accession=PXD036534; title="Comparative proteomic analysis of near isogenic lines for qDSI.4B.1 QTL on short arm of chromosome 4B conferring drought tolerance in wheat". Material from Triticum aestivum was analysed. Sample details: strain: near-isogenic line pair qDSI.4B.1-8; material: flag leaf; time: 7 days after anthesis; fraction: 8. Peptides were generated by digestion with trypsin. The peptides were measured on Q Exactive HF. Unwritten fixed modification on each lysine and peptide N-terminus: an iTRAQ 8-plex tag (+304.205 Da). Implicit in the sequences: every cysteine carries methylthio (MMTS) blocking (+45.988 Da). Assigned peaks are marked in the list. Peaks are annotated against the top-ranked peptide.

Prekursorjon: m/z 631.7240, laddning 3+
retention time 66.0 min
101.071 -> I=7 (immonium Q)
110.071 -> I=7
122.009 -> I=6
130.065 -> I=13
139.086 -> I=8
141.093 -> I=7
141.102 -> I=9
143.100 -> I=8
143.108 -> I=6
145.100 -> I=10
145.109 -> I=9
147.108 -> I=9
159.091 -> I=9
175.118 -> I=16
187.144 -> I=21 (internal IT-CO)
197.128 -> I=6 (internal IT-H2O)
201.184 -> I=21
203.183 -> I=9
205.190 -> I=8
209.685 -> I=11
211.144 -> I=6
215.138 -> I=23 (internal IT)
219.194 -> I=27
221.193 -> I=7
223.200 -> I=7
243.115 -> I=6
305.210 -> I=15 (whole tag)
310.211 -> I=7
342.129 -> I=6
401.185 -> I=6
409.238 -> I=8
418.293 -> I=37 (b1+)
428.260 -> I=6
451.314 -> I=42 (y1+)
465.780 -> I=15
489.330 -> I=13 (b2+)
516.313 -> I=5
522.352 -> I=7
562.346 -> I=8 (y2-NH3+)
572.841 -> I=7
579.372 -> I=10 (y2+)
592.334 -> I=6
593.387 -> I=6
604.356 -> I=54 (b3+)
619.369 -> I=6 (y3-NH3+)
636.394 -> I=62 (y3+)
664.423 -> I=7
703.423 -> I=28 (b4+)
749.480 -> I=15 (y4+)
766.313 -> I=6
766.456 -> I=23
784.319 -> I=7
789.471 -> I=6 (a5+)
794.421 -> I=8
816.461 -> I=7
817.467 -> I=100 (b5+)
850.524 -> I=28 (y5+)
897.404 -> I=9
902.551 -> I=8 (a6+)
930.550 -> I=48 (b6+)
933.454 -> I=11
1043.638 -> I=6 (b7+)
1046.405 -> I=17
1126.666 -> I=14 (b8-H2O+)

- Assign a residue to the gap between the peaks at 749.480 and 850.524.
  With a residue mass of 101.048, threonine (T) matches the gap of 101.044.

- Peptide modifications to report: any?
  Nope.

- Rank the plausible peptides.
  IADVNLITIGQK
Posterior probability: 99%
Alternative assignments: none found

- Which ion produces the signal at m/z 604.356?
  The ion at m/z 604.356 is b3+, corresponding to the first 3 residues (IAD), charge 1+.